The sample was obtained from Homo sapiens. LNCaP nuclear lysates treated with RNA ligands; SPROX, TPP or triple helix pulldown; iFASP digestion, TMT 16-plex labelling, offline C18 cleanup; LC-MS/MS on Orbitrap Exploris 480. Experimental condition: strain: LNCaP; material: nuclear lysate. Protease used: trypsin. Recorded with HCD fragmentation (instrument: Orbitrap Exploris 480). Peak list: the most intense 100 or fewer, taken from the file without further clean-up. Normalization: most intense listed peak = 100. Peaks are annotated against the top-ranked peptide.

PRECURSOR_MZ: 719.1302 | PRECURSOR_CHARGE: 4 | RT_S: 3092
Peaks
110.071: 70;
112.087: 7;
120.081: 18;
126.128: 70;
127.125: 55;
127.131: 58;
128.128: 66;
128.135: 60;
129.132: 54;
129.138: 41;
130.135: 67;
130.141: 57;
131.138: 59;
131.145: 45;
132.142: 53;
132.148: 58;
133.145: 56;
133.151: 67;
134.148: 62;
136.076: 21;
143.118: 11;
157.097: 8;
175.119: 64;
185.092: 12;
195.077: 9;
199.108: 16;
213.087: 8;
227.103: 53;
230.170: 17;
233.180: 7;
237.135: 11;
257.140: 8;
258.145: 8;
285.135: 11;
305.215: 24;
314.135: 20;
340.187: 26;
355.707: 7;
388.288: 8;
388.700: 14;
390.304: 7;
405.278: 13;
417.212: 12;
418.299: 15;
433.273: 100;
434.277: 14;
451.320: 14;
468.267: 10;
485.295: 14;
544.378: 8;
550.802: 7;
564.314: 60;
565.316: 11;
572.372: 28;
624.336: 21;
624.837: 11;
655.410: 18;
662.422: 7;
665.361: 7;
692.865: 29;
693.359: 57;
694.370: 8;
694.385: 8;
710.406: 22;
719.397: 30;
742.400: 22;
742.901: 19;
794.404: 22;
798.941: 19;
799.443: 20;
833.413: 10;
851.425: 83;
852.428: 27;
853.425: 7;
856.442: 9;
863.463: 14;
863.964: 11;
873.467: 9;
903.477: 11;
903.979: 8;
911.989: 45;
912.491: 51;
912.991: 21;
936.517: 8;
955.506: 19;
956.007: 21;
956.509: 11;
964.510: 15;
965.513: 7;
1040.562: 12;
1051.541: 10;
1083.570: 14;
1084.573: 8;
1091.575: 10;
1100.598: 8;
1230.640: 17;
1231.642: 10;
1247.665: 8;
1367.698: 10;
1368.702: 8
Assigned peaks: 175.119 (y_1) | 485.295 (y_4) | 710.406 (y_6) | 355.707 (y_6 2+) | 873.467 (y_7) | 1100.598 (y_9) | 550.802 (y_9 2+) | 1247.665 (y_10) | 624.336 (y_10 2+) | 692.865 (y_11 2+) | 742.400 (y_12 2+) | 798.941 (y_13 2+) | 863.463 (y_14 2+) | 911.989 (y_15 2+) | 955.506 (y_16 2+) | 1040.562 (y_18 2+) | 433.273 (b_1) | 564.314 (b_2) | 693.359 (b_3) | 794.404 (b_4) | 851.425 (b_5) | 964.510 (b_6) | 1051.541 (b_7) | 468.267 (y_4-NH3) | 856.442 (y_7-NH3) | 1083.570 (y_9-NH3) | 1230.640 (y_10-NH3) | 1367.698 (y_11-NH3) | 903.477 (y_15-NH3 2+) | 833.413 (b_5-H2O) | 405.278 (a_1) | 665.361 (a_3) | 936.517 (a_6) | 157.097 (int. SP-CO) | 185.092 (int. SP) | 199.108 (int. PE-CO) | 227.103 (int. PE) | 237.135 (int. VH) | 257.140 (int. HF-CO) | 258.145 (int. GLS) | 285.135 (int. HF) | 314.135 (int. SPE) | 340.187 (int. PEI) | 110.071 (imm(H)) | 112.087 (imm(R-NH3)) | 120.081 (imm(F)) | 136.076 (imm(Y)) | 305.215 (intact tag) | 126.128 (tag reporter) | 127.125 (tag reporter) | 127.131 (tag reporter) | 128.128 (tag reporter) | 128.135 (tag reporter) | 129.132 (tag reporter) | 129.138 (tag reporter) | 130.135 (tag reporter) | 130.141 (tag reporter) | 131.138 (tag reporter) | 131.145 (tag reporter) | 132.142 (tag reporter) | 132.148 (tag reporter) | 133.145 (tag reporter) | 133.151 (tag reporter) | 134.148 (tag reporter) | 434.277 (b_1 M+1) | 565.316 (b_2 M+1) | 624.837 (y_10 2+ M+1) | 742.901 (y_12 2+ M+1) | 799.443 (y_13 2+ M+1) | 852.428 (b_5 M+1) | 853.425 (b_5 M+2) | 863.964 (y_14 2+ M+1) | 903.979 (y_15-NH3 2+ M+1) | 912.491 (y_15 2+ M+1) | 912.991 (y_15 2+ M+2) | 956.007 (y_16 2+ M+1) | 956.509 (y_16 2+ M+2) | 965.513 (b_6 M+1) | 1084.573 (y_9-NH3 M+1) | 1231.642 (y_10-NH3 M+1) | 1368.702 (y_11-NH3 M+1)
Possible sequences:
  (tmtpro)-QMETGLSPEIVHFNLYPQPGRR (almost certain)
Molecular formula: C122[13C]7H202N34[15N]2O36S; Monoisotopic mass: 2872.4979 Da; Source protein: Endoplasmic reticulum mannosyl-oligosaccharide 1,2-alpha-mannosidase (MAN1B1, Q9UKM7); Organism: Homo sapiens; Precursor neutral mass: 2872.492 Da; Residues whose order the peaks leave open: N14-L15, P17-Q18, P19-R21